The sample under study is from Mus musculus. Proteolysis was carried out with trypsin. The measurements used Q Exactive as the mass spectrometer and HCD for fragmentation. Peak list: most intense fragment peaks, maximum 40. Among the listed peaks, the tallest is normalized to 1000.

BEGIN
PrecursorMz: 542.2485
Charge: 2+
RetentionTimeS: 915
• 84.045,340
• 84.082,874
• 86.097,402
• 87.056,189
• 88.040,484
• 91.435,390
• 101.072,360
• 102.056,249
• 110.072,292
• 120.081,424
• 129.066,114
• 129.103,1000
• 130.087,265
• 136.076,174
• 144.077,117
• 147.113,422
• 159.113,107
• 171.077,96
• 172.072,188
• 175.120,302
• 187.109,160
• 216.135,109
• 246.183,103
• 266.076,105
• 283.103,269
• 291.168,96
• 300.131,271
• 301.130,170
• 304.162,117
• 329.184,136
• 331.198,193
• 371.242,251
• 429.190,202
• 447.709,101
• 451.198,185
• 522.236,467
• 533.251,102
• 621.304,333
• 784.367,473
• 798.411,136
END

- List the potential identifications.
  - NGQYVAC[+57.0215]GSK	very high, 99%

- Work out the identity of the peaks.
  m/z 84.05: imm(Q-NH3)
m/z 84.08: imm(K-NH3)
m/z 87.06: a1
m/z 101.07: imm(Q)
m/z 129.10: y1-H2O
m/z 130.09: y1-NH3
m/z 136.08: imm(Y)
m/z 144.08: a2
m/z 147.11: y1
m/z 172.07: b2
m/z 216.14: y2-H2O
m/z 283.10: b3-NH3
m/z 291.17: y3
m/z 300.13: b3
m/z 447.71: y8-H2O++
m/z 451.20: y4
m/z 522.24: y5
m/z 621.30: y6
m/z 784.37: y7

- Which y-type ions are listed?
  y1, y3, y4, y5, y6 and y7.

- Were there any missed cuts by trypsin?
  No site was missed.